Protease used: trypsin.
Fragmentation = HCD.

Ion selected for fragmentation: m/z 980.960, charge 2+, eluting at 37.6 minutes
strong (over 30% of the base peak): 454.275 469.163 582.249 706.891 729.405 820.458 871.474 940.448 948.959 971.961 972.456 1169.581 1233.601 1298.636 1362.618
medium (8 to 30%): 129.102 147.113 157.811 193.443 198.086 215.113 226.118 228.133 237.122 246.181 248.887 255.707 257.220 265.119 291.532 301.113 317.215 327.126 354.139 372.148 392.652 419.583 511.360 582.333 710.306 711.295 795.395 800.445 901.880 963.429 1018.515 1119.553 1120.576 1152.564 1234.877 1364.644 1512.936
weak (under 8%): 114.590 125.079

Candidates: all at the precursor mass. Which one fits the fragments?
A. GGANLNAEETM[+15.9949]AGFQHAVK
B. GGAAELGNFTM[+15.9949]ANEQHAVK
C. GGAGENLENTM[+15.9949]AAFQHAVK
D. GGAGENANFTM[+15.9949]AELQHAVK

Selected: C, GGAGENLENTM[+15.9949]AAFQHAVK. b and y ions matched to peaks: 6 for A, 5 for B, 13 for C and 7 for D.

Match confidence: almost certain
Assignments:
129.102	y1-H2O
147.113	y1
228.133	int(NL)
246.181	y2
301.113	int(GEN)
317.215	y3
354.139	b5-H2O
372.148	b5
454.275	y4
469.163	b6-NH3
582.249	b7-NH3
582.333	y5
710.306	b8-H2O
711.295	b8-NH3
729.405	y6
795.395	y14^2+
800.445	y7
871.474	y8
948.959	parent-CH4SO^2+
971.961	parent-H2O^2+
972.456	parent-NH3^2+
1018.515	y9
1119.553	y10
1233.601	y11